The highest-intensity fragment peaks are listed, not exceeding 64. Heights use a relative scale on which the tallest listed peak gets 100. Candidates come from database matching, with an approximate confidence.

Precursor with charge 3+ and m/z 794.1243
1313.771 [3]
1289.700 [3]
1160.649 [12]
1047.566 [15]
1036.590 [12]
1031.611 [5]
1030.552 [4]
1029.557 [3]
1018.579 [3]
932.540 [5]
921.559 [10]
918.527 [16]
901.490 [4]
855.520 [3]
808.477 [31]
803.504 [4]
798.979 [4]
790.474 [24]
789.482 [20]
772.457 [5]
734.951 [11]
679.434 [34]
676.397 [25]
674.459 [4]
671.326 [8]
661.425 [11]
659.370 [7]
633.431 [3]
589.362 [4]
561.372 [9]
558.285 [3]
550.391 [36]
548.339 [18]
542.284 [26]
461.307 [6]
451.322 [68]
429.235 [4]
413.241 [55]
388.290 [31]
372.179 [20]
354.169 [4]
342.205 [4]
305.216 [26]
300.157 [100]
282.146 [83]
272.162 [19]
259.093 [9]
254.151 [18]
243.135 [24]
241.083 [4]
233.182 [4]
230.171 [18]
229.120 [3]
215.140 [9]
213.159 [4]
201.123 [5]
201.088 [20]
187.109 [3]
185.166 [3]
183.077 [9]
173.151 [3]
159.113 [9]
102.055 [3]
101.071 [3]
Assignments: [(451.322, "y1 +K[+304.2071]"), (550.391, "y2 +V"), (679.434, "y3 +E"), (808.477, "y4 +E"), (921.559, "y5 +L"), (1036.590, "y6 +D"), (734.951, "y7(2+) +K[+304.2071]"), (798.979, "y8(2+) +Q"), (855.520, "y9(2+) +L"), (201.088, "b2 +[+42.0106]-AS"), (300.157, "b3 +V"), (413.241, "b4 +L"), (542.284, "b5 +E"), (671.326, "b6 +E"), (661.425, "y3-H2O"), (1018.579, "y6-H2O"), (183.077, "b2-H2O"), (282.146, "b3-H2O"), (272.162, "a3"), (159.113, "int. SV-CO"), (185.166, "int. VL-CO"), (187.109, "int. SV"), (201.123, "int. DL-CO"), (213.159, "int. VL"), (215.140, "int. LE-CO"), (229.120, "int. DL"), (241.083, "int. EE-H2O"), (243.135, "int. LE"), (259.093, "int. EE"), (342.205, "int. VLE"), (354.169, "int. LEE-H2O"), (372.179, "int. LEE"), (429.235, "int. SVLE"), (548.339, "int. K[+304.2071]D"), (561.372, "int. QK[+304.2071]"), (674.459, "int. LQK[+304.2071]"), (676.397, "int. QK[+304.2071]D"), (789.482, "int. LQK[+304.2071]D"), (101.071, "immonium Q"), (102.055, "immonium E"), (305.216, "tag ion")]
Candidate sequences:
1. [+42.0106]-ASVLEELQK[+304.2071]DLEEVK[+304.2071] (99%)
Molecular formula: C93[13C]14H180N20[15N]4O35 | Theoretical neutral mass: 2379.3394 Da | Bond coverage: 13 of 14 | Source protein: Calcyclin-binding protein (Cacybp, Q9CXW3) | Organism: Mus musculus | Precursor neutral mass: 2379.351 Da | Residues whose order the peaks leave open: A1-S2

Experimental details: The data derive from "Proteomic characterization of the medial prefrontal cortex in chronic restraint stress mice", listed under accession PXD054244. organism=Mus musculus. Conditions of this sample: material: medial prefrontal cortex. Enzyme used for proteolysis: trypsin. Measured on Orbitrap Fusion Lumos.